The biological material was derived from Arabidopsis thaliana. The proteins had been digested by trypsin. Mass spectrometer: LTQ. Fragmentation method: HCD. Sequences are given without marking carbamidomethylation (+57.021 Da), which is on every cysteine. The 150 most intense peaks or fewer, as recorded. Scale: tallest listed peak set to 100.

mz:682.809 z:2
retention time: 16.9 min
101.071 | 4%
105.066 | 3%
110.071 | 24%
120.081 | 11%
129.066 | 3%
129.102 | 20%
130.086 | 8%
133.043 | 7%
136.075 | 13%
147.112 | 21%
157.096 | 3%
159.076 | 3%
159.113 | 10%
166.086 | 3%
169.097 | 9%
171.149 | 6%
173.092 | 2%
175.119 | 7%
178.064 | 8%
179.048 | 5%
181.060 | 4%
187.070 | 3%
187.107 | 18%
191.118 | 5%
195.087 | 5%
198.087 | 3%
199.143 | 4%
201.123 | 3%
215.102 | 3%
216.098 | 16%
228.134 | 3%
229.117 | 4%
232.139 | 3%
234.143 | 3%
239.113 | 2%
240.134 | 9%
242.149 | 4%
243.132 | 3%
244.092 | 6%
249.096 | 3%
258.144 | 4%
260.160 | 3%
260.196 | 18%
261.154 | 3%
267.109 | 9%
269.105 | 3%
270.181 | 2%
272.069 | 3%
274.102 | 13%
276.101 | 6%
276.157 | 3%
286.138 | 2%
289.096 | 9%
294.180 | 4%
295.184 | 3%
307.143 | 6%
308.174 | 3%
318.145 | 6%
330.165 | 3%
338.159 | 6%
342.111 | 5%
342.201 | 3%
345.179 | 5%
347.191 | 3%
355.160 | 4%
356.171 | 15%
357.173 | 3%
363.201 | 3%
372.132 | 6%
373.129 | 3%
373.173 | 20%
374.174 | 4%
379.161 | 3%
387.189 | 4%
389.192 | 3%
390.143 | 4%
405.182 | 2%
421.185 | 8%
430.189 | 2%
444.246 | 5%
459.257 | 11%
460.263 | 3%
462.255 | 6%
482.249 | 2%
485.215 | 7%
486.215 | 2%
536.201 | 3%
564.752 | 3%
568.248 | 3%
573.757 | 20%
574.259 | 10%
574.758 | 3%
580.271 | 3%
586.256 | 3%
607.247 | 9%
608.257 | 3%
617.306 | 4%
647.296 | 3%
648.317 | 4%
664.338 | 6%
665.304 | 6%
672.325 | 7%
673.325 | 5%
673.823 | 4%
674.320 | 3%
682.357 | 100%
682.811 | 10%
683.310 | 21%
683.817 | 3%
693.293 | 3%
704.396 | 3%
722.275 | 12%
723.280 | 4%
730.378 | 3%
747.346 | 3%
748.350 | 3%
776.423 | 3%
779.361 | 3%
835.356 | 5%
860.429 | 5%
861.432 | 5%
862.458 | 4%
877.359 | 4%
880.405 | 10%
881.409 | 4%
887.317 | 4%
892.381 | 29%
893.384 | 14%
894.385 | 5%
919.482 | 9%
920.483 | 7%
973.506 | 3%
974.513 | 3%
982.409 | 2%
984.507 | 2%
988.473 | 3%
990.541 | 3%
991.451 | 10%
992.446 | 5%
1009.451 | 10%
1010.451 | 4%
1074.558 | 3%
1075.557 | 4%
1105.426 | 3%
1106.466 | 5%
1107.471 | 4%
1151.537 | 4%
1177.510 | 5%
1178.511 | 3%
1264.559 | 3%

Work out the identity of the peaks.
147.11: y1
260.20: y2
462.26: y4
648.32: y6
779.36: y7
880.41: y8
1009.45: y9
573.76: y10++
647.30: y11++
356.17: b3
485.22: b4
586.26: b5
1105.43: b10
129.10: y1-H2O
130.09: y1-NH3
444.25: y4-H2O
991.45: y9-H2O
564.75: y10-H2O++
338.16: b3-H2O
568.25: b5-H2O
191.12: a2
682.81: parent++
274.10: internal ADS
110.07: imm. H
120.08: imm. F
357.17: b3 isotope
486.22: b4 isotope
574.26: y10++ isotope
574.76: y10++ 2nd isotope
881.41: y8 isotope
992.45: y9-H2O isotope
1010.45: y9 isotope

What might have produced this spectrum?
AFHETMADSDLK (confidence 99%)

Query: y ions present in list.
y1, y2, y4, y6, y7, y8, y9, y10 and y11.

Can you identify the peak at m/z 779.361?
m/z 779.361 is due to y7, that is, the last 7 residues (MADSDLK), charge 1+.

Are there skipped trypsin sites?
None.

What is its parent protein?
26S proteasome non-ATPase regulatory subunit 2 homolog A (RPN1A, Q9SIV2), residues 102 to 113.